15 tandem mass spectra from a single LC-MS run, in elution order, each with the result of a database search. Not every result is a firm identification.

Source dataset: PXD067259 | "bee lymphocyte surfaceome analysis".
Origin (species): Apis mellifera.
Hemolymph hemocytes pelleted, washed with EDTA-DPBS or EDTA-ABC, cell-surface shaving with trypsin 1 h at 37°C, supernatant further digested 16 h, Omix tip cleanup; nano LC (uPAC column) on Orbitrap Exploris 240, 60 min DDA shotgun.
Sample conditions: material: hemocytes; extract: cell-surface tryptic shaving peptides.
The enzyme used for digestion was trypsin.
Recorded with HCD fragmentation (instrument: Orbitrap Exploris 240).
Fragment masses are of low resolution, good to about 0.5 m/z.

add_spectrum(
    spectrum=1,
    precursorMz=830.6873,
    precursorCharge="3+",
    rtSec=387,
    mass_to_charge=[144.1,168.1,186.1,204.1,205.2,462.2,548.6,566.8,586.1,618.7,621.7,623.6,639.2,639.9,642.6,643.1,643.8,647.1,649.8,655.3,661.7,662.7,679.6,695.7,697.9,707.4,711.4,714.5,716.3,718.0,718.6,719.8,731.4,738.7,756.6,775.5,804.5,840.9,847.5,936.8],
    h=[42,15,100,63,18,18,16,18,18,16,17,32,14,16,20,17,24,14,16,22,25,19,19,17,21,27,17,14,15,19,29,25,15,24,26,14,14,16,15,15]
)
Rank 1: not identified

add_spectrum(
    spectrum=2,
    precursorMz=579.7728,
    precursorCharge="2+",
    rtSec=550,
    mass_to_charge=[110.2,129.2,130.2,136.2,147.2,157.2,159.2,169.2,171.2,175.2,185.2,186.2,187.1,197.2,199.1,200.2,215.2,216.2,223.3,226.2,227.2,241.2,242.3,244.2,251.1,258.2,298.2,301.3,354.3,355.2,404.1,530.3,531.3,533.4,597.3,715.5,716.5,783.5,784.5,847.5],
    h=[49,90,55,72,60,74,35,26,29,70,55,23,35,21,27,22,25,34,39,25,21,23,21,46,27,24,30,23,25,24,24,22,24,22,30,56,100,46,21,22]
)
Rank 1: EGEQPTLNDR [moderate]
Assignments:
ion	m/z
y1	175.2
y3	404.1
y6	715.5
b2	187.1
y1-H2O	157.2
b2-H2O	169.2
b3-H2O	298.2
a2	159.2

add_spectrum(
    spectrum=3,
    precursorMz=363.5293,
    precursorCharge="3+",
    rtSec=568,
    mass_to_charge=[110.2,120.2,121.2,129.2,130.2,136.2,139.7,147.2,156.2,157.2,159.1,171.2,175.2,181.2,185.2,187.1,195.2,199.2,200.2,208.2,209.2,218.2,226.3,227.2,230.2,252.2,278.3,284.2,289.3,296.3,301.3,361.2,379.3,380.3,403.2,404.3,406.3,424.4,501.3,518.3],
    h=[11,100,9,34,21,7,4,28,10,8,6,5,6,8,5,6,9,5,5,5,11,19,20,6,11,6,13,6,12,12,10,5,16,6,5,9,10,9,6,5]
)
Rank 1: KPPTFNDAAK [very strong]
Mods: none
Calculated monoisotopic mass: 1087.5662 Da
Error: -0.1 ppm
Organism: Apis mellifera
Assignments:
ion	m/z
y1	147.2
y2	218.2
y3	289.3
y4	404.3
y5	518.3
b2	226.3
b4	424.4
y1-H2O	129.2
y5-NH3	501.3
b2-H2O	208.2
b2-NH3	209.2
b4-H2O	406.3
imm. F	120.2

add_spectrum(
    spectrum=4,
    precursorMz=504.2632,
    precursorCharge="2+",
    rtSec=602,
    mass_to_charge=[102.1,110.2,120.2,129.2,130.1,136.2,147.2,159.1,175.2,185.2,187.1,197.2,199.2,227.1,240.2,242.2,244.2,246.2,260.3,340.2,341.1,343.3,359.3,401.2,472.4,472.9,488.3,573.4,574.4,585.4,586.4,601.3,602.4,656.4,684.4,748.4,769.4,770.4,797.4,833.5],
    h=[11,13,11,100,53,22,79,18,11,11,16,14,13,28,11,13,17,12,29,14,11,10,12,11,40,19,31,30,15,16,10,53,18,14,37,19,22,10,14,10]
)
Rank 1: RDESIM[Oxidation]LK [strong]
Mods: oxidation on M6
Calculated monoisotopic mass: 1006.5117 Da
Error: +0.1 ppm
Organism: Apis mellifera
Assignments:
ion	m/z
y1	147.2
y2	260.3
b3	401.2
b4	488.3
b5	601.3
b6	748.4
y2-H2O	242.2
a2	244.2
a5	573.4
a1 or y1-H2O	129.2
b5 isotope	602.4

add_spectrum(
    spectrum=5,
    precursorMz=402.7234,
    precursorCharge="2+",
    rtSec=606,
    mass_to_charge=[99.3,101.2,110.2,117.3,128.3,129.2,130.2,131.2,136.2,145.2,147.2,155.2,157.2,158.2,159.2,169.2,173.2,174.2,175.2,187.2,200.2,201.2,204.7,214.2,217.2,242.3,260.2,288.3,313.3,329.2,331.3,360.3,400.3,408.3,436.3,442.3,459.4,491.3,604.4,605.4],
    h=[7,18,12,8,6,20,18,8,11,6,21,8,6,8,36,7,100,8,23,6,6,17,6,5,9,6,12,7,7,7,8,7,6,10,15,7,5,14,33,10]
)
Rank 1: TVLMQGR [weak]
Assignments:
ion	m/z
y1	175.2
y3	360.3
y4	491.3
y5	604.4
b2	201.2
y1-H2O	157.2
y1-NH3	158.2
y2-H2O	214.2
a2	173.2
y5 isotope	605.4

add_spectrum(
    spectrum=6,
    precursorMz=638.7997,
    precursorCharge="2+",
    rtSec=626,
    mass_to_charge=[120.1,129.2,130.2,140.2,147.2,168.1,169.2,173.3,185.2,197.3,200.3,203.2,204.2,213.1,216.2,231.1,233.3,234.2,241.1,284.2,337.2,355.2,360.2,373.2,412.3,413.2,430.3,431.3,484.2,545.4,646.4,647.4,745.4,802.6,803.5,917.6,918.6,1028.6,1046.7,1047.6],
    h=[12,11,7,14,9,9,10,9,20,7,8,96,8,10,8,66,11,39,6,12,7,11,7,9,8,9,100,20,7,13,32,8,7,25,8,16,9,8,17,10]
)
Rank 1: no confident match

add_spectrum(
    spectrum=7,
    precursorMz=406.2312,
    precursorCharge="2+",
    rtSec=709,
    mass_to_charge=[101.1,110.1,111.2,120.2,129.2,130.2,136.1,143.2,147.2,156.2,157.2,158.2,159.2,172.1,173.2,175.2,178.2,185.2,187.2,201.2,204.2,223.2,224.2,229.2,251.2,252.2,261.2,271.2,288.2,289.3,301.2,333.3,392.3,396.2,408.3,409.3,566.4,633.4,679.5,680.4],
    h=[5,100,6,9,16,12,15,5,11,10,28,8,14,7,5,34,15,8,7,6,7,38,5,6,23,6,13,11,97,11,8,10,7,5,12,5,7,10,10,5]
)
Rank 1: not identified

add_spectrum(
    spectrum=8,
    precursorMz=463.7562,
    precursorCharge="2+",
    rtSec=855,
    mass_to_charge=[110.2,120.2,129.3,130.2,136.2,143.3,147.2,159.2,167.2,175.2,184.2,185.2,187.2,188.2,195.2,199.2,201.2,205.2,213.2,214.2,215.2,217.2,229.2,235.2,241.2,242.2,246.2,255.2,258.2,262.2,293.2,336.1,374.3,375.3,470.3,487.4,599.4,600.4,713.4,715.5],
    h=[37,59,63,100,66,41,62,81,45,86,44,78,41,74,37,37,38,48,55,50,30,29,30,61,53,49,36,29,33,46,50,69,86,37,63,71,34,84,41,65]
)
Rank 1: NPDLLQAR [very strong]
Mods: none
Calculated monoisotopic mass: 925.4981 Da
Error: -0.3 ppm
Organism: Apis mellifera
Assignments:
ion	m/z
y1	175.2
y2	246.2
y3	374.3
y4	487.4
y5	600.4
y6	715.5
y2-NH3	229.2
b2-NH3	195.2
a2	184.2

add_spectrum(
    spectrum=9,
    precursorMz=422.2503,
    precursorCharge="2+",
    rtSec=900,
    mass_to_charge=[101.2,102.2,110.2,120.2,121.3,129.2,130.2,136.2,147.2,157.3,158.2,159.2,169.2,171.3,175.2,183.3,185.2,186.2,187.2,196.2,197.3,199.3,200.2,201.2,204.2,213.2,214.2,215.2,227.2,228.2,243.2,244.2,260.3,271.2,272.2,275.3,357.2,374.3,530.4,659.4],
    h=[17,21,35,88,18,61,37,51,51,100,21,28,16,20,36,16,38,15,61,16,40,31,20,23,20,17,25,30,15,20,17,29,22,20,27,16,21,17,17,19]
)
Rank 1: ALEGVNIK [strong]
Mods: none
Calculated monoisotopic mass: 842.4862 Da
Error: -0.1 ppm
Organism: Apis mellifera
Assignments:
ion	m/z
y1	147.2
y2	260.3
y3	374.3
y5	530.4
y6	659.4
b2	185.2
y1-H2O	129.2
y2-NH3	243.2
y3-NH3	357.2
a2	157.3

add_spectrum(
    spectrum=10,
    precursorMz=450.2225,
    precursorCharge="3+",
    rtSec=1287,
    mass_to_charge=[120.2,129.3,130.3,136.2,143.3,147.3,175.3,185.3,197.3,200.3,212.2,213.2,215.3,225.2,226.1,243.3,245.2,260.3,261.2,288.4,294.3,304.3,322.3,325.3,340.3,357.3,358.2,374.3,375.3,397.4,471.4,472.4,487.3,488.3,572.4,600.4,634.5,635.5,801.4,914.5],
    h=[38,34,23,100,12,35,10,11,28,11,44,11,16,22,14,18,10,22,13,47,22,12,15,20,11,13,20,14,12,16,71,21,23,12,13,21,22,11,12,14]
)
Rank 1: IPSHINDDYFK [strong]
Mods: none
Calculated monoisotopic mass: 1347.6459 Da
Error: -0.2 ppm
Organism: Apis mellifera
Assignments:
ion	m/z
y1	147.3
y2	294.3
y4	572.4
y6	801.4
y7	914.5
y1-H2O	129.3
imm. F	120.2
imm. Y	136.2

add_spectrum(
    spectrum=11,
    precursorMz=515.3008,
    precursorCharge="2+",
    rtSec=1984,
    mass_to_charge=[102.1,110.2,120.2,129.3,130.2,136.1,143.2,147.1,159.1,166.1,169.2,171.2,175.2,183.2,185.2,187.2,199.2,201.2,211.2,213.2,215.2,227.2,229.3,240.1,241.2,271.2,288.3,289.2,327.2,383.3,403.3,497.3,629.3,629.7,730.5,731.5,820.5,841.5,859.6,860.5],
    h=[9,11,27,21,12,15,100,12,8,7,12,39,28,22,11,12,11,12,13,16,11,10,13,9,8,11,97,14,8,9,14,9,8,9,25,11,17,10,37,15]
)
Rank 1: AVETILDLR [very strong]
Mods: none
Calculated monoisotopic mass: 1028.5866 Da
Error: +0.4 ppm
Organism: Apis mellifera
Assignments:
ion	m/z
y1	175.2
y2	288.3
y3	403.3
y5	629.3
y6	730.5
y7	859.6
b2	171.2
y2-NH3	271.2
y7-H2O	841.5
b4-H2O	383.3
a2	143.2
y6 isotope	731.5
y7 isotope	860.5

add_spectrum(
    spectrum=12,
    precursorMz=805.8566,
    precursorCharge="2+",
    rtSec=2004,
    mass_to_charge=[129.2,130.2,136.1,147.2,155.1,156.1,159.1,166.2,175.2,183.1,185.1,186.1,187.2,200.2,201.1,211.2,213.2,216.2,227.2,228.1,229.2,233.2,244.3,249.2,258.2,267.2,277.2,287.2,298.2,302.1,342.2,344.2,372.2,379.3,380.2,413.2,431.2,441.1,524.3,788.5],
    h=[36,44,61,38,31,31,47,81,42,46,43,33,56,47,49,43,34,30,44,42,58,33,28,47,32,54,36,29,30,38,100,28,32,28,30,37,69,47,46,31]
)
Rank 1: no peptide assigned

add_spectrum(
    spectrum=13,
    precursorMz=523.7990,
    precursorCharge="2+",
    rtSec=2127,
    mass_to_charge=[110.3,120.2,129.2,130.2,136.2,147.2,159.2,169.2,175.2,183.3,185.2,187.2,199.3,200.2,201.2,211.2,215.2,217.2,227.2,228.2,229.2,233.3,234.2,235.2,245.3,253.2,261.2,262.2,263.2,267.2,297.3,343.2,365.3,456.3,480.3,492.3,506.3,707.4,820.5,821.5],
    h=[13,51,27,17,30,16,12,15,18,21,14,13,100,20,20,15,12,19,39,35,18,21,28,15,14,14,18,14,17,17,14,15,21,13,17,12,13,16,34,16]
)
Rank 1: LILNLDMSK [very strong]
Mods: none
Calculated monoisotopic mass: 1045.5842 Da
Error: -0.7 ppm
Organism: Apis mellifera
Assignments:
ion	m/z
y1	147.2
y2	234.2
y3	365.3
y4	480.3
y5++	297.3
y6	707.4
y7	820.5
b2	227.2
y1-H2O	129.2
y2-NH3	217.2
a2	199.3
y7 isotope	821.5

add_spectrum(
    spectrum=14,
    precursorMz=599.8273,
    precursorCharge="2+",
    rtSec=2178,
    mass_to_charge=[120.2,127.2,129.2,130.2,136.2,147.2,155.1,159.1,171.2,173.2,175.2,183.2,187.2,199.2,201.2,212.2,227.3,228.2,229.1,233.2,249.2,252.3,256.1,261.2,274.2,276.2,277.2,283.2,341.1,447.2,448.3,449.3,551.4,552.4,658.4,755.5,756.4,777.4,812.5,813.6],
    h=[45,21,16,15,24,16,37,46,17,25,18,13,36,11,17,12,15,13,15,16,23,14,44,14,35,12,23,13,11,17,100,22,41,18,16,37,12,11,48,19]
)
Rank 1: DASIGPPLPGFK [very strong]
Mods: none
Calculated monoisotopic mass: 1197.6394 Da
Error: +0.6 ppm
Organism: Apis mellifera
Assignments:
ion	m/z
y1	147.2
y4	448.3
y6	658.4
y7	755.5
y8	812.5
b2	187.2
b3	274.2
y1-H2O	129.2
y2-H2O	276.2
y2-NH3	277.2
b3-H2O	256.1
a2	159.1
imm. F	120.2
y4 isotope	449.3
y7 isotope	756.4
y8 isotope	813.6

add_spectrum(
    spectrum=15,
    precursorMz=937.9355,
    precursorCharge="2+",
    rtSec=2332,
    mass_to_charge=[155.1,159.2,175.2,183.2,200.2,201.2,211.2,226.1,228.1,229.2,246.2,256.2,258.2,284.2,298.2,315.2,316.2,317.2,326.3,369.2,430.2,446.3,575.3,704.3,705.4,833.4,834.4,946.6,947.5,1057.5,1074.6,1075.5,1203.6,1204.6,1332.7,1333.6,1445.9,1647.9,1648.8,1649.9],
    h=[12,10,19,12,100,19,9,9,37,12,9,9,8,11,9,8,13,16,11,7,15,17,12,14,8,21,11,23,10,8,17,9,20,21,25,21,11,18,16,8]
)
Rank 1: no peptide assigned